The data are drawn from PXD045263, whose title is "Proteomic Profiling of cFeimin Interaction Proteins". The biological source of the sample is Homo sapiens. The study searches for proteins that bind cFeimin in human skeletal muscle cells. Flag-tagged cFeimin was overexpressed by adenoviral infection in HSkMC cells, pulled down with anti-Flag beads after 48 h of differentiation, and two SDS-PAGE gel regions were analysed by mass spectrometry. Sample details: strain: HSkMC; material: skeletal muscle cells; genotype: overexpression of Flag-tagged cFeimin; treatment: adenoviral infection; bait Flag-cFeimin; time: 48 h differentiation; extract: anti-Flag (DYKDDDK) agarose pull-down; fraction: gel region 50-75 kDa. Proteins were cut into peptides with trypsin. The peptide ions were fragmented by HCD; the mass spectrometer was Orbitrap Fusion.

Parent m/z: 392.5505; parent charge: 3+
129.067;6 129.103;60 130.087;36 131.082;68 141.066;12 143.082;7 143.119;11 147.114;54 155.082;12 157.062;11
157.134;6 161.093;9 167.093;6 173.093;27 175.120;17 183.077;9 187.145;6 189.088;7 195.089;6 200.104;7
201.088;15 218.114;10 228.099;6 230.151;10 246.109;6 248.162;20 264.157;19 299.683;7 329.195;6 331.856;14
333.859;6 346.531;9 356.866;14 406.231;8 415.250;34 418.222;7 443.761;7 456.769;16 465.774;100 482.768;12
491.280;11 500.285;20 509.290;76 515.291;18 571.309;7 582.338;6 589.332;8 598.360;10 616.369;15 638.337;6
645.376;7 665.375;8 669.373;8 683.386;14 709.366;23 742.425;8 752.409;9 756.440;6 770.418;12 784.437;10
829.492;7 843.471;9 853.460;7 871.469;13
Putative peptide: (+57.02)-TSTGRPLGTTK
Chance of being right: 0.85
Other candidates: something unlisted, 0.15
PTMs: carbamidomethylation on the N-terminus
Elemental formula: C48H86N16O18
Species: Homo sapiens
Measured neutral mass: 1174.630 Da
Peak annotations:
- 147.114: y1
- 248.162: y2
- 406.231: y4
- 616.369: y6
- 829.492: y8
- 415.250: y8^2+
- 465.774: y9^2+
- 509.290: y10^2+
- 246.109: b2
- 770.418: b7
- 129.103: y1-H2O
- 130.087: y1-NH3
- 230.151: y2-H2O
- 598.360: y6-H2O
- 299.683: y6-H2O^2+
- 456.769: y9-H2O^2+
- 500.285: y10-H2O^2+
- 228.099: b2-H2O
- 752.409: b7-H2O
- 131.082: a1
- 218.114: a2
- 742.425: a7
- 161.093: int ST-CO
- 189.088: int ST